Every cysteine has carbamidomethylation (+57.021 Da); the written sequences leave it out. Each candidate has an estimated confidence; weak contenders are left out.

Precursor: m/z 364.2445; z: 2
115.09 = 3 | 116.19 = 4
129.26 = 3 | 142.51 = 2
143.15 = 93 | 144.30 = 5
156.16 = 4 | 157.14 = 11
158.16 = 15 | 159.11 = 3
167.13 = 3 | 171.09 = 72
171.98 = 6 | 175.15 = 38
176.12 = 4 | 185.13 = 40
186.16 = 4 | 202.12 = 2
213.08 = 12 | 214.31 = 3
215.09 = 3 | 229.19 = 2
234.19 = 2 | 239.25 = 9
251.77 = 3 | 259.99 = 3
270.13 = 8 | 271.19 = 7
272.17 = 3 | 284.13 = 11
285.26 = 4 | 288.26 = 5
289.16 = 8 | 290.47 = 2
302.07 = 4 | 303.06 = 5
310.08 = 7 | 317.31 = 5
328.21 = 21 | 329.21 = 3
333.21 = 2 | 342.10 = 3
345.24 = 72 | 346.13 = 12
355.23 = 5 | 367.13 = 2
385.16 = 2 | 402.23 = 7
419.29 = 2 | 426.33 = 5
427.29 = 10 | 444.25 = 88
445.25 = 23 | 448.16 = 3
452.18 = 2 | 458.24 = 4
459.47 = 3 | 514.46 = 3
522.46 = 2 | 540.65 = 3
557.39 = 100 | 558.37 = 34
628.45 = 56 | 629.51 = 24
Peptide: VALVGLR - 99%
PTMs: none
Elemental formula: C33H62N10O8
Theoretical neutral mass: 726.4752 Da
Precursor error: -1.0 ppm
Intensity explained: 75%
Bond coverage: 6 of 6
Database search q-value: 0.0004
Neutral mass: 726.474 Da
Interpreted peaks: y1 (175.15), y2 (288.26), y3 (345.24), y4 (444.25), y5 (557.39), y6 (628.45), b2 (171.09), b3 (284.13), y1-H2O (157.14), y1-NH3 (158.16), y2-H2O (270.13), y3-NH3 (328.21), y4-NH3 (427.29), a2 (143.15), y4 isotope (445.25), y5 isotope (558.37), y6 isotope (629.51)

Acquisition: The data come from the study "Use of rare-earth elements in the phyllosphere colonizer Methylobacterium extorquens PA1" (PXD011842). The sample originates from Methylorubrum extorquens PA1. Sample details: strain: PA1; material: bacterial cells. Proteolysis: trypsin. Acquired on Orbitrap Fusion with HCD. Fragment tolerance: 0.5 m/z.